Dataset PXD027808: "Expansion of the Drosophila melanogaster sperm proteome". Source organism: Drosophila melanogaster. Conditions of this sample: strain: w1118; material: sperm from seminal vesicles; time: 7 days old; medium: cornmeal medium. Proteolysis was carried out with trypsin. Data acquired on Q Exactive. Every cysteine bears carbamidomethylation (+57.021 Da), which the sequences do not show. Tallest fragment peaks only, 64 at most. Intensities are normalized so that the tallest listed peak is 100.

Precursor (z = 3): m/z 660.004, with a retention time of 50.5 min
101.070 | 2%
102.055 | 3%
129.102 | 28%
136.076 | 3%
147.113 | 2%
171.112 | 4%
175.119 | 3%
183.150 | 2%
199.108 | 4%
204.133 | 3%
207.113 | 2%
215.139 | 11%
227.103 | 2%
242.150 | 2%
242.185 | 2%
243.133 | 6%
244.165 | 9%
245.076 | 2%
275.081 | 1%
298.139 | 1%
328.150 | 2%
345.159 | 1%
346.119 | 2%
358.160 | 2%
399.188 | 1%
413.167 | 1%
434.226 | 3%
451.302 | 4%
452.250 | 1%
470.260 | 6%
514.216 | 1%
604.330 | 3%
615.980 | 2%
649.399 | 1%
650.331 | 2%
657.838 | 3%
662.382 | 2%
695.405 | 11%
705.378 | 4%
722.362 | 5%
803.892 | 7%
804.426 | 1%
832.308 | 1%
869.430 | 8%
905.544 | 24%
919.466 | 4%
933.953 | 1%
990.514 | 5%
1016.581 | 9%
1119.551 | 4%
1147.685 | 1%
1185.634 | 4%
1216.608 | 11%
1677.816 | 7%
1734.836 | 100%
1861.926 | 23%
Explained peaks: [(147.113, "y1 +K"), (244.165, "y2 +P"), (470.260, "y4 +PE"), (695.405, "y6 +PK"), (905.544, "y8 +PL"), (243.133, "b2 +LE"), (358.160, "b3 +D"), (832.308, "b7"), (1734.836, "b15"), (129.102, "y1-H2O"), (452.250, "y4-H2O"), (1016.581, "y9-NH3"), (215.139, "a2"), (227.103, "internal PE"), (242.150, "internal LQ"), (245.076, "internal ED"), (275.081, "internal NC"), (345.159, "internal CAL"), (346.119, "internal NCA"), (662.382, "internal PLPKPE"), (101.070, "imm. Q"), (102.055, "imm. E")]
Suggested sequence: LEDENCALQPLPKPEPK
Posterior probability: 99%
Elemental formula: C86H140N22O29S | Share of listed intensity explained: 63% | Backbone bonds with an ion: 8 of 16 | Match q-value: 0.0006
Probable co-eluting peptide: TPEADVTGLTEGK/2 at m/z 659.33, with b2 199.108, y2 204.133, b3 328.150, b4 399.188, y4 434.226, b5 514.216, y6 604.330, y7 705.378, y9 919.466, y10 990.514, y11 1119.551, y12 1216.608